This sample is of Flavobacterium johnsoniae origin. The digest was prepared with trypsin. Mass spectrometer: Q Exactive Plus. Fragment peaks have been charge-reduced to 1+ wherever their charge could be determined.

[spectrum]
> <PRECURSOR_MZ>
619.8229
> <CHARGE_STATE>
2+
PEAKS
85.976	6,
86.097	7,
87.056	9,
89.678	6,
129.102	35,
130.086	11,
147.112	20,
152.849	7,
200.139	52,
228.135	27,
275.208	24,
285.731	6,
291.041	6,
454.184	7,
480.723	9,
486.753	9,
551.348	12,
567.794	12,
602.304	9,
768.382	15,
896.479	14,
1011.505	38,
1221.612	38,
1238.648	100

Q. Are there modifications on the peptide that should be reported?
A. None.

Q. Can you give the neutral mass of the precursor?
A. M = (m/z − 1.00728) × 2 = 1237.631 Da.

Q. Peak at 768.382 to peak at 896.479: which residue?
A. With a residue mass of 128.095, lysine (K) matches the gap of 128.097.

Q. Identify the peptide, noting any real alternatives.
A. NLDKYNTDKK
P(correct): 99%
Other possibilities: none

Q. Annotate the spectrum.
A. L/I immonium (86.097) | a1 (87.056) | y1-18 (129.102) | y1-17 (130.086) | y1 (147.112) | a2 (200.139) | b2 (228.135) | y2 (275.208) | y6 (768.382) | y7 (896.479) | y8 (1011.505)